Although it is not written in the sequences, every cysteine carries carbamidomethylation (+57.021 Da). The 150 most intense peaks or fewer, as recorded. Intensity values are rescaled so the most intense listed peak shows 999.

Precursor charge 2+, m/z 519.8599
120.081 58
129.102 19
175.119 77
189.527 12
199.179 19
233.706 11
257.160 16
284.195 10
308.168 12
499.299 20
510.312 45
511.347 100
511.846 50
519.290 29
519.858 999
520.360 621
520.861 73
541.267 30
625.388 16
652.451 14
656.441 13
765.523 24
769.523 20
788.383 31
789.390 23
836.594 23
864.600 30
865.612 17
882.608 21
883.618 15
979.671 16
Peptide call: RILGLVLVR (99%)
Bonds covered: 6 of 8; Protein: Probable small nuclear ribonucleoprotein-associated protein B (snr-2, P91918); Residues: 65-73; Protein's organism: Caenorhabditis elegans; Observed mass: 1037.705 Da; Order not shown by the fragments: G4-V6
Ion assignments: y1 at 175.119; y6 at 656.441; y7 at 769.523; y8 at 882.608; b6 at 652.451; b7 at 765.523; b8 at 864.600; y2-NH3 at 257.160; precursor-NH3^2 at 511.347; precursor^2 at 519.858; internal ILG at 284.195; precursor-NH3^2 isotope at 511.846; precursor^2 isotope at 520.360; precursor^2 2nd isotope at 520.861; y8 isotope at 883.618

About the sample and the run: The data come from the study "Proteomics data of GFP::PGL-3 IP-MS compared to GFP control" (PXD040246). In terms of species, the sample is from Caenorhabditis elegans. Recorded for this sample: material: embryos; treatment: heat stress (26 °C); extract: GFP-Trap immunoprecipitation. The proteins were cleaved with trypsin. Mass spectrometer: Orbitrap Exploris 480. Fragmentation method: HCD.